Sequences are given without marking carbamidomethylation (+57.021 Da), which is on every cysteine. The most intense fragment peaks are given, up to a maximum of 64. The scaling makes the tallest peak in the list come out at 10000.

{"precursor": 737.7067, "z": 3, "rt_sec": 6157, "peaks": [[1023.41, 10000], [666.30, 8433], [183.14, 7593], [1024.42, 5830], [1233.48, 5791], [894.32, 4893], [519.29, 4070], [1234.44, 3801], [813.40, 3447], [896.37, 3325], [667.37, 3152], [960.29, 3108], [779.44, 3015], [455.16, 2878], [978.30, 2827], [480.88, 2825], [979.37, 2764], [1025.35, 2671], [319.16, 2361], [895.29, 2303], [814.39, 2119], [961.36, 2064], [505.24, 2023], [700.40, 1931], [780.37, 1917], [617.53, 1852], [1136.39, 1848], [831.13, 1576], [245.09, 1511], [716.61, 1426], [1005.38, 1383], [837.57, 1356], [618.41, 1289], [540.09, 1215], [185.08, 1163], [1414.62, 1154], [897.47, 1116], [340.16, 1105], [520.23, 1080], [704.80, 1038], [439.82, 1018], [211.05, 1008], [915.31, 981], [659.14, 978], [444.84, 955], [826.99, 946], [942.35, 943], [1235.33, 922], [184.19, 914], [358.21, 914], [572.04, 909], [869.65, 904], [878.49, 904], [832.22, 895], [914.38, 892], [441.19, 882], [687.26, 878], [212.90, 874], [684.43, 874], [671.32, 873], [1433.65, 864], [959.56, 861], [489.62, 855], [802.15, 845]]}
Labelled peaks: 319.16: y3; 519.29: y5; 666.30: y6; 779.44: y7; 894.32: y8; 1023.41: y9; 1136.39: y10; 1233.48: y11; 617.53: y11^2; 869.65: y15^2; 978.30: b8; 489.62: b8^2; 659.14: b11^2; 813.40: b7-H2O; 960.29: b8-H2O; 1414.62: b12-H2O; 520.23: y5 13C; 667.37: y6 13C; 780.37: y7 13C; 814.39: b7-H2O 13C; 895.29: y8 13C; 961.36: b8-H2O 13C; 1024.42: y9 13C; 1234.44: y11 13C
Sequence: ETDKPFLM[Oxidation]PIEDIFSISGR
ID confidence: confident, 99%
Lower-ranked matches: none
Modifications: oxidation on M8 | Bond coverage: 9 of 18 | Species: Filifactor alocis | Neutral mass: 2210.098 Da

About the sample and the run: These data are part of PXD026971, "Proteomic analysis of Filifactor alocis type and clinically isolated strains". The sample under study is from Filifactor alocis. The study compares the whole proteomes of a Filifactor alocis reference strain and nine clinical oral isolates by label-free quantification, in triplicate cultures per strain. Strains carrying the RTX toxin gene ftxA are compared with strains lacking it. Recorded for this sample: material: cells; medium: fastidious anaerobe agar; time: 3 days; extract: tryptic digest (PreOmics iST). For digestion, trypsin was used. Mass spectrometer: Orbitrap Fusion. Fragmentation method: HCD. Fragment tolerance: 0.5 m/z.